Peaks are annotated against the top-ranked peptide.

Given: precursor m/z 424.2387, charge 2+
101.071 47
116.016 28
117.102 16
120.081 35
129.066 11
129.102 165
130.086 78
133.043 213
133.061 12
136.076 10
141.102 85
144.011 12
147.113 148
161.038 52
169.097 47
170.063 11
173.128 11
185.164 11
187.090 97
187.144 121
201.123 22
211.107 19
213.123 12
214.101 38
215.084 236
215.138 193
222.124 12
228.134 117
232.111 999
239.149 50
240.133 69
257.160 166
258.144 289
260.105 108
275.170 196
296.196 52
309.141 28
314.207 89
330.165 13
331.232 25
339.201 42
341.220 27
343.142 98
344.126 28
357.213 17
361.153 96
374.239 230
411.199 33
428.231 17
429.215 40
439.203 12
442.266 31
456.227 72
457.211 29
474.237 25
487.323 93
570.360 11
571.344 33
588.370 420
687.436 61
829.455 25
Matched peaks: 147.113 is y1+ +K | 275.170 is y2+ +Q | 374.239 is y3+ +V | 487.323 is y4+ +L | 588.370 is y5+ +T | 687.436 is y6+ +V | 260.105 is b2+ +C(+57.02)V | 361.153 is b3+ +T | 474.237 is b4+ +L | 129.102 is y1-H2O+ | 130.086 is y1-NH3+ | 257.160 is y2-H2O+ | 258.144 is y2-NH3+ | 357.213 is y3-NH3+ | 570.360 is y5-H2O+ | 571.344 is y5-NH3+ | 343.142 is b3-H2O+ | 456.227 is b4-H2O+ | 133.043 is a1+ | 232.111 is a2+ | 173.128 is int VT-CO | 187.144 is int TL-CO | 201.123 is int VT | 215.138 is int TL | 228.134 is int VQ | 296.196 is int VTL-H2O | 314.207 is int VTL | 341.220 is int LVQ | 442.266 is int TLVQ | 101.071 is imm Q
Leading candidate: C(+57.02)VTLVQK (confidence 99%)
Modifications: carbamidomethylation on C1; Chemical formula: C36H66N10O11S; Monoisotopic mass: 846.4633 Da; Error: -0.6 ppm; Intensity explained: 79%; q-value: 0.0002

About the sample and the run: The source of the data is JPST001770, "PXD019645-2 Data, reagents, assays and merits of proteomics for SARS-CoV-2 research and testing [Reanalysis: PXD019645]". For digestion, trypsin was used. Measured on Orbitrap Fusion Lumos.